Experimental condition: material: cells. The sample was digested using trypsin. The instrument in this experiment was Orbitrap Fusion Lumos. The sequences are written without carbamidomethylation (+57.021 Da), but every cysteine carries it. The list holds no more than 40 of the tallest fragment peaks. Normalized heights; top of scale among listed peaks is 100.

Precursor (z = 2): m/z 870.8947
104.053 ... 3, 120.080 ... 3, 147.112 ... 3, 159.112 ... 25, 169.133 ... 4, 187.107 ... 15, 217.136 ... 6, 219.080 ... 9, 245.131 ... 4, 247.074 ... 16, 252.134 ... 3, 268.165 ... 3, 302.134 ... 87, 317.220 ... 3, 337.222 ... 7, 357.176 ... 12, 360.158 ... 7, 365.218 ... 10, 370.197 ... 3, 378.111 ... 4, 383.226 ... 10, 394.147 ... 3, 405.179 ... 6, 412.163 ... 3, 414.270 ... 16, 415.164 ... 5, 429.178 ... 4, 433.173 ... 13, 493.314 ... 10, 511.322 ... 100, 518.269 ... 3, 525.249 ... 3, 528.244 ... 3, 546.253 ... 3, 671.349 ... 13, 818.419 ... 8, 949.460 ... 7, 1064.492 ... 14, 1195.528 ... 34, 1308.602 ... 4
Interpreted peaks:
- 511.322: y5
- 302.134: b3
- 1195.528: y10
- 159.112: a2
- 247.074: internal DM
- 414.270: y4
- 187.107: b2
- 1064.492: y9
- 671.349: y6
- 433.173: b4
- 365.218: internal PPGI
- 219.080: internal DM-CO
- 818.419: y7
- 949.460: y8
- 360.158: internal DMI
- 217.136: internal MI-CO
- 405.179: a4
- 415.164: b4-H2O
- 1308.602: y11
- 378.111: internal MDM
- 245.131: internal MI
- 104.053: imm M
- 120.080: imm F
- 268.165: internal PGI
- 147.112: y1
- 252.134: internal PPG
- 528.244: b5-H2O
- 546.253: b5
- 317.220: y3
- 412.163: internal CPPG
Leading candidate: SVDMIMDMFCPPGIK
Confidence: confident
Modifications: only the fixed ones
Molecular formula: C75H121N17O22S4
Monoisotopic mass: 1739.7755 Da
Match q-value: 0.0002
Precursor neutral mass: 1739.775 Da
Residues the ladder does not order: S1-V2, G13-I14